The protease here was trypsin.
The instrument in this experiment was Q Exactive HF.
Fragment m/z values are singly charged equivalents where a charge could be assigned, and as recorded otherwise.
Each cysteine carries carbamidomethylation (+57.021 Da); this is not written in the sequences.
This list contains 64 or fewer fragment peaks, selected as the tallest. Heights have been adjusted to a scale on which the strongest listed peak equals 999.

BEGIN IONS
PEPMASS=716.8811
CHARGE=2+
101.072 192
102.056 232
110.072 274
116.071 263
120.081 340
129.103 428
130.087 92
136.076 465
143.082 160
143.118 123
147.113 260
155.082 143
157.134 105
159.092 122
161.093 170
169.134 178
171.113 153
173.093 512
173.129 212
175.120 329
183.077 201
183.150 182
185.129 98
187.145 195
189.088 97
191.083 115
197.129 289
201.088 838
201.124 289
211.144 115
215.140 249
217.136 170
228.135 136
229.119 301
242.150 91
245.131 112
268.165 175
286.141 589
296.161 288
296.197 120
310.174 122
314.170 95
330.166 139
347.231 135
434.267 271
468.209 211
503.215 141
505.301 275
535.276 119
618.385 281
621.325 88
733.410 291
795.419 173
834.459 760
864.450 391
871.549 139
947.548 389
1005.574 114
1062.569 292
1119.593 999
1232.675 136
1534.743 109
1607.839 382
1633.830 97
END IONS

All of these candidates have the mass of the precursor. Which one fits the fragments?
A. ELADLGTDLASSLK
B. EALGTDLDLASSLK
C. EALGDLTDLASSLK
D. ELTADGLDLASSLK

Candidate C. Compare the matched b and y ions: 9 for A, 11 for B, 13 for C and 6 for D.

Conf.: 99%
Peak annotations: 102.06 a1+ | 129.10 y1-H2O+ | 130.09 y1-NH3+ | 143.12 int LG-CO | 147.11 y1+ | 157.13 int AL-CO | 171.11 int LG | 173.09 a2+ | 173.13 int SL-CO | 183.08 b2-H2O+ | 185.13 int AL | 187.15 int LT-CO | 197.13 int LT-H2O | 201.09 b2+ | 201.12 int SL | 215.14 int LT | 229.12 int DL | 242.15 int ALG | 286.14 int LGD | 296.16 b3-H2O+ | 314.17 b3+ | 330.17 int DLT | 347.23 y3+ | 434.27 y4+ | 468.21 b5-H2O+ | 505.30 y5+ | 618.39 y6+ | 733.41 y7+ | 834.46 y8+ | 947.55 y9+ | 1062.57 y10+ | 1119.59 y11+ | 1232.68 y12+